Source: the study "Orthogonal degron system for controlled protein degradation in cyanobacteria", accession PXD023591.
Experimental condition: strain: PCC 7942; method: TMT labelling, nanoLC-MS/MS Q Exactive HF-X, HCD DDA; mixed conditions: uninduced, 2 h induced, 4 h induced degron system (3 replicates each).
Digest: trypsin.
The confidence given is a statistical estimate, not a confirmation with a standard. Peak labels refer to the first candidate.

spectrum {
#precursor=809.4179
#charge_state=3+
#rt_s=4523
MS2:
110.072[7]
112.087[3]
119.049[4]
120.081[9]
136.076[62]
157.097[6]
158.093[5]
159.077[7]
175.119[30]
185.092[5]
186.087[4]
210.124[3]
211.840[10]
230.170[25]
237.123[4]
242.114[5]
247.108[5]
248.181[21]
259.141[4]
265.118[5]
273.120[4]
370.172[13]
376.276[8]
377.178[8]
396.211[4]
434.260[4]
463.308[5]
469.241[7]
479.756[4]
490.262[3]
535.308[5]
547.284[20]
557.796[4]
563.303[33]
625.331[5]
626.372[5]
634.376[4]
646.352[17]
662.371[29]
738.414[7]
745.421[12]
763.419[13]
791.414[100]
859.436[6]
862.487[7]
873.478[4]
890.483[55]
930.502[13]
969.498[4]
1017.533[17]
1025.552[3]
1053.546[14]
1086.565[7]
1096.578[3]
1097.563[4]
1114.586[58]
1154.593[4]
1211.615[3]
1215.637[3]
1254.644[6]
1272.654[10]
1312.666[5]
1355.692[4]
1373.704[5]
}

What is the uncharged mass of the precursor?
By the relation M = (m/z − 1.00728) × 3, M is 2425.232 Da.

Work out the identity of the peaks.
- 175.119: y1
- 377.178: y3
- 490.262: y4
- 547.284: y5
- 646.352: y6
- 745.421: y7
- 873.478: y8
- 930.502: y9
- 1017.533: y10
- 1114.586: y11
- 557.796: y11++
- 1215.637: y12
- 1272.654: y13
- 1373.704: y14
- 434.260: b2
- 563.303: b3
- 662.371: b4
- 791.414: b5
- 890.483: b6
- 1053.546: b7
- 1154.593: b8
- 1211.615: b9
- 1312.666: b10
- 158.093: y1-NH3
- 273.120: y2-NH3
- 237.123: y4-NH3++
- 1096.578: y11-H2O
- 1097.563: y11-NH3
- 1254.644: y13-H2O
- 1355.692: y14-H2O
- 535.308: a3
- 634.376: a4
- 763.419: a5
- 862.487: a6
- 1025.552: a7
- 157.097: int(VG)
- 159.077: int(TG)
- 185.092: int(PS)
- 186.087: int(GQ)
- 242.114: int(PSG)
- 247.108: int(YT-H2O)
- 265.118: int(YT)
- 370.172: int(PSGQ)
- 469.241: int(PSGQV)
- 112.087: immonium R-NH3
- 120.081: immonium F
- 136.076: immonium Y
- 230.170: intact tag

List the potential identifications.
* [+229.1629]-GFEVEVYTGTPSGQVVGLSDR, 0.99

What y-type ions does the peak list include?
y1, y3, y4, y5, y6, y7, y8, y9, y10, y11, y12, y13 and y14.

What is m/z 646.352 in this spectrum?
The identity of the m/z 646.352 peak is y6: the last 6 residues (VGLSDR), charge 1+.

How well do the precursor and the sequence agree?
The calculated value is m/z 809.4182, and the resulting error is -0.4 ppm.